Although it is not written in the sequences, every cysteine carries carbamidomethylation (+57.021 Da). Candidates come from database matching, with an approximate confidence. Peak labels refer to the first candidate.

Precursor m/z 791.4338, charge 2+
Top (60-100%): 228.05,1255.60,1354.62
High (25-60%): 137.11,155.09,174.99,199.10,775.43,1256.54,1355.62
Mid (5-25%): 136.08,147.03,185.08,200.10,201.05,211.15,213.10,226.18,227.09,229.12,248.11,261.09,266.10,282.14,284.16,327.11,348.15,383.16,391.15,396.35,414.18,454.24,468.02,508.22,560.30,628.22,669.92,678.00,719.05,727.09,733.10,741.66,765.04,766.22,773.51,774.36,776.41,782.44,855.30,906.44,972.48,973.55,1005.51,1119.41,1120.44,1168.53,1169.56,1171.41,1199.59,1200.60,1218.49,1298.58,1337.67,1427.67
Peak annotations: y1 +K[+8.0142] 155.09; y2 +E 284.16; y3 +V 383.16; y7 906.44; y8 +V 1005.51; y9 +Y 1168.53; y10 +S 1255.60; y10++ 628.22; y11 +V 1354.62; y11++ 678.00; b2 +VQ 228.05; b3 +V 327.11; b4 +S 414.18; b10 1199.59; b11 +V 1298.58; b12 +E 1427.67; y1-H2O 137.11; y2-H2O 266.10; y11-NH3 1337.67; b5-NH3 560.30; precursor-H2O++ 782.44; Imm-Y 136.08; y9 13C 1169.56; b10 13C 1200.60; y10 13C 1256.54; y11 13C 1355.62
Interpretation: VQVSYVIR[+10.0083]DEVEK[+8.0142] - 0.99
Modified residues: a heavy SILAC label on R8 and a heavy SILAC label on K13
Formula: C57[13C]12H114N12[15N]6O23
Precursor mass error: +0.1 ppm
Explained intensity: 57%
Cleavages seen: 8 of 12
Protein: WD repeat-containing protein 48 (WDR48, Q8TAF3)
Taxon: Homo sapiens
Order not shown by the fragments: V1-Q2, I7-E10

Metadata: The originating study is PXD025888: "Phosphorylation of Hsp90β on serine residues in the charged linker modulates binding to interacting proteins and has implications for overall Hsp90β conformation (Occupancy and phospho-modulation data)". Sampled organism(s): Homo sapiens. Spectrometer: Orbitrap Fusion. Low-resolution MS/MS; allow 0.5 m/z on fragment masses.